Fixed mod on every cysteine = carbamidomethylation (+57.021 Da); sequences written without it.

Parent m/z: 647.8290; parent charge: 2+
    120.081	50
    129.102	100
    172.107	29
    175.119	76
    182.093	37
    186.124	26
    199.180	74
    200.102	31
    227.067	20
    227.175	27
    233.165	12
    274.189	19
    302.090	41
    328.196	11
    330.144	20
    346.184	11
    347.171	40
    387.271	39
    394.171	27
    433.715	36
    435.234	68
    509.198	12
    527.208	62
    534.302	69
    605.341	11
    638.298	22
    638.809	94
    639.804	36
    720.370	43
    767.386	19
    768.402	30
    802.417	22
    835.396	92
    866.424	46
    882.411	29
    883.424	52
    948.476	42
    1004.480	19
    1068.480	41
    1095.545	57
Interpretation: QAFIDADVPYR, good
Modified residues: none; Calculated mass: 1293.6354 Da; Precursor mass error: +6.2 ppm; Matched intensity: 41%; Protein match: Diaminopimelate decarboxylase (lysA, A0A3Q8CTR0); Organism: Liquorilactobacillus hordei
Ions assigned:
    120.081	50 [immonium F]
    129.102	100 [?]
    172.107	29 [a(2)]
    175.119	76 [y(1)]
    182.093	37 [b(2)-H2O]
    186.124	26 [?]
    199.180	74 [?]
    200.102	31 [b(2)]
    227.067	20 [?]
    227.175	27 [?]
    233.165	12 [?]
    274.189	19 [?]
    302.090	41 [?]
    328.196	11 [?]
    330.144	20 [b(3)-NH3]
    346.184	11 [?]
    347.171	40 [b(3)]
    387.271	39 [?]
    394.171	27 [?]
    433.715	36 [?]
    435.234	68 [y(3)]
    509.198	12 [?]
    527.208	62 [?]
    534.302	69 [y(4)]
    605.341	11 [?]
    638.298	22 [?]
    638.809	94 [?]
    639.804	36 [?]
    720.370	43 [y(6)]
    767.386	19 [?]
    768.402	30 [?]
    802.417	22 [?]
    835.396	92 [y(7)]
    866.424	46 [?]
    882.411	29 [?]
    883.424	52 [?]
    948.476	42 [y(8)]
    1004.480	19 [?]
    1068.480	41 [?]
    1095.545	57 [y(9)]

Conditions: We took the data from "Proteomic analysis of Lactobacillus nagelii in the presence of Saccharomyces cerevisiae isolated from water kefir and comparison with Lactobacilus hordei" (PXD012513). Sample conditions: organism: Liquorilactobacillus hordei; strain: TMW 1.1822; material: whole culture cells; treatment: none (single culture); time: 10 hour; medium: water kefir medium. The digesting enzyme was trypsin. Setup: Q Exactive HF, HCD.